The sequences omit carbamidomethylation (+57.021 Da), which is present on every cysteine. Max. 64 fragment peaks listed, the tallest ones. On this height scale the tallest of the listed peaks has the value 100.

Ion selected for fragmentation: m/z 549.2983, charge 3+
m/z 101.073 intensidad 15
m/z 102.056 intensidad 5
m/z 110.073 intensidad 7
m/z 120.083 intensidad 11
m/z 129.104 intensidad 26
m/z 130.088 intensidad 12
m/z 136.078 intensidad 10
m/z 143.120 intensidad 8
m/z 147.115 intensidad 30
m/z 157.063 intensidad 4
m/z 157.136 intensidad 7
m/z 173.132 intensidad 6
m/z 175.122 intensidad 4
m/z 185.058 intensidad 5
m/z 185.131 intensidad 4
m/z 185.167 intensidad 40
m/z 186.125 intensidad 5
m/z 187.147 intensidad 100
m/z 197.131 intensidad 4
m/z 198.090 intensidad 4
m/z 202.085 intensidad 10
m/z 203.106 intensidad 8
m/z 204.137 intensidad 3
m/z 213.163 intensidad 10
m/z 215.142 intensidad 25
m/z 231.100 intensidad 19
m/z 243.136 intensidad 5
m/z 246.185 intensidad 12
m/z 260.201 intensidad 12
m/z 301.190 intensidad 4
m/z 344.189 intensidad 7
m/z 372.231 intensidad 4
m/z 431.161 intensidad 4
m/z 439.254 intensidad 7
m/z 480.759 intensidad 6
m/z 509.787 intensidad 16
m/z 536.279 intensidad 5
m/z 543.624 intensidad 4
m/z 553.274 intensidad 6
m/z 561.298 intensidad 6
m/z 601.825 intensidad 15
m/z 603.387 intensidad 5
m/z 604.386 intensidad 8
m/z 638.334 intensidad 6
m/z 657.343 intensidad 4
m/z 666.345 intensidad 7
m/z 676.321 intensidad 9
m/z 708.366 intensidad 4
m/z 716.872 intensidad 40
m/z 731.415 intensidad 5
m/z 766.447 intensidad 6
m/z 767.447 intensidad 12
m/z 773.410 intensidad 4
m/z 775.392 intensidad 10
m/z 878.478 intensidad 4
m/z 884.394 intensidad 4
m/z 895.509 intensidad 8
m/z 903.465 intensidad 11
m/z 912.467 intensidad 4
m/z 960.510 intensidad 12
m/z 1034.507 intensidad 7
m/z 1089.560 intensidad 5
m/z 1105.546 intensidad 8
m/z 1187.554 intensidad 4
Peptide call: LVGTGIAMGN(+0.98)GREELK (confidence 95%)
Mods: deamidation on N10
Molecular formula: C69H120N20O24S
Precursor mass error: +13.7 ppm
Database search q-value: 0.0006
Peak identities:
185.167 a2
147.115 y1
129.104 y1-H2O
130.088 y1-NH3
260.201 y2
903.465 y8
213.163 b2
1105.546 y10
1034.507 y9
638.334 y12++
553.274 y10++
731.415 y6
102.056 Imm-E
708.366 y14-H2O++
543.624 prec-NH3+++

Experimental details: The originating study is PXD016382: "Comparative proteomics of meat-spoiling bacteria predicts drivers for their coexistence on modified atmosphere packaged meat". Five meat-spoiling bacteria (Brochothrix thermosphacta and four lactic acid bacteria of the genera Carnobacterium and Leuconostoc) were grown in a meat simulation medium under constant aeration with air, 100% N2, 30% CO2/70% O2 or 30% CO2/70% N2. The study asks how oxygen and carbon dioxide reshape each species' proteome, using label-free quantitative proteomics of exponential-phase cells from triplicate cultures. Sample details: material: bacterial cells; medium: meat simulation medium; time: exponential growth phase. The proteins underwent trypsin digestion. Instrument used: Q Exactive HF-X. Fragmentation used: HCD.